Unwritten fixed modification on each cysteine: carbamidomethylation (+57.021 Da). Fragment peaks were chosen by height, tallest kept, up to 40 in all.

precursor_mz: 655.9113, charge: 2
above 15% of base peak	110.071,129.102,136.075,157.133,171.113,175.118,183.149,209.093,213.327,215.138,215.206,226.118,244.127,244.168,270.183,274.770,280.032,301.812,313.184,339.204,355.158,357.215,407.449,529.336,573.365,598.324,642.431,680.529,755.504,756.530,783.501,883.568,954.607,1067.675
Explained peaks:
m/z 175.118: y1 +R
m/z 529.336: y5
m/z 642.431: y6 +L
m/z 755.504: y7 +L
m/z 883.568: y8 +Q
m/z 954.607: y9 +A
m/z 1067.675: y10 +L
m/z 244.127: b2 +DK
m/z 357.215: b3 +L
m/z 226.118: b2-H2O
m/z 339.204: b3-H2O
m/z 313.184: internal-LAQ
Interpretation: DKLAQLLVVGVR
Reliability: 99%
Modifications: none | Chemical formula: C59H107N17O16 | Calculated mass: 1309.8082 Da | Error: -0.1 ppm | Bonds covered: 7 of 11 | Source protein: Beta-hexosaminidase LpqI (lpqI, L7N6B0) | Protein's organism: Mycobacterium tuberculosis | Measured neutral mass: 1309.808 Da | Residues the ladder does not order: D1-K2, V8-V11

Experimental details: Taxon: Mycobacterium tuberculosis. The sample: material: cells; medium: Middlebrook 7H9 with OADC; extract: whole-cell lysate, in-gel trypsin digest. Proteolytic enzyme: trypsin. Acquisition instrument: Q Exactive.